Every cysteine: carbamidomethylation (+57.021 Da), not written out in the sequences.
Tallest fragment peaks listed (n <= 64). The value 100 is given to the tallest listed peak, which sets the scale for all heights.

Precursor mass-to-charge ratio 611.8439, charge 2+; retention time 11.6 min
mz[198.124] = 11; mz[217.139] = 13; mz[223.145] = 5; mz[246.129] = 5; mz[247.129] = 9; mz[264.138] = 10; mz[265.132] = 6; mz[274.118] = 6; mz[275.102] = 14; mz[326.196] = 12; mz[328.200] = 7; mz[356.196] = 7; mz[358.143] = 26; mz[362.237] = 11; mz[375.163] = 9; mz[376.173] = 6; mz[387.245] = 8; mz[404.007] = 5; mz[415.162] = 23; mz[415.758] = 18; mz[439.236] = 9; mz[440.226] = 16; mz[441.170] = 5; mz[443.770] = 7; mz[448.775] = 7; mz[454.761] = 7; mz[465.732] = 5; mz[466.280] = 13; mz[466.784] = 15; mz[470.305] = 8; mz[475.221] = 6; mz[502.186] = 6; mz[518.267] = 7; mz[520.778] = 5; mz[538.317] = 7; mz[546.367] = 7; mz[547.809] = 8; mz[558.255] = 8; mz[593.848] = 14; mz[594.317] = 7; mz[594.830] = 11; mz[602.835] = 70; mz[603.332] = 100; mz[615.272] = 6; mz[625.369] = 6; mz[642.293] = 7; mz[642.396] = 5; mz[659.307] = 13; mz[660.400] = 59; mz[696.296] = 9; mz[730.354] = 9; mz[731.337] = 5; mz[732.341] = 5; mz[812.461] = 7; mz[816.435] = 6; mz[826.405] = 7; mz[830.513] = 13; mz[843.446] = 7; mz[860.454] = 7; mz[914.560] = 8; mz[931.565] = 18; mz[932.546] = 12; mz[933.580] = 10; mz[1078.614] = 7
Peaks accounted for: 362.237 y_3+ +SKK | 546.367 y_5+ +AI | 660.400 y_6+ +N | 387.245 y_7++ +I | 830.513 y_8+ +G | 415.758 y_8++ | 931.565 y_9+ +T | 466.280 y_9++ | 547.809 y_10++ +Y | 642.396 y_6-H2O+ | 274.118 b_2-H2O+ | 275.102 b_2-NH3+ | 375.163 b_3-H2O+ | 659.307 b_6-H2O+ | 730.354 b_7-H2O+ | 731.337 b_7-NH3+ | 843.446 b_8-H2O+ | 264.138 a_2+ | 602.835 precursor-H2O++ | 603.332 precursor-NH3++ | 466.784 y_9++ iso1
ID: QYTGINAISKK (99%)
Mods: none | Precursor error: +1.2 ppm | Intensity explained: 53% | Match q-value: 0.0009 | Order taken from the database: A7-I8, S9-K11

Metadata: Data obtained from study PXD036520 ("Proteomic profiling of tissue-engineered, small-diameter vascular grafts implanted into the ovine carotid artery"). The sample derives from Ovis aries. Proteins were cut into peptides with trypsin. Data were collected on timsTOF Pro.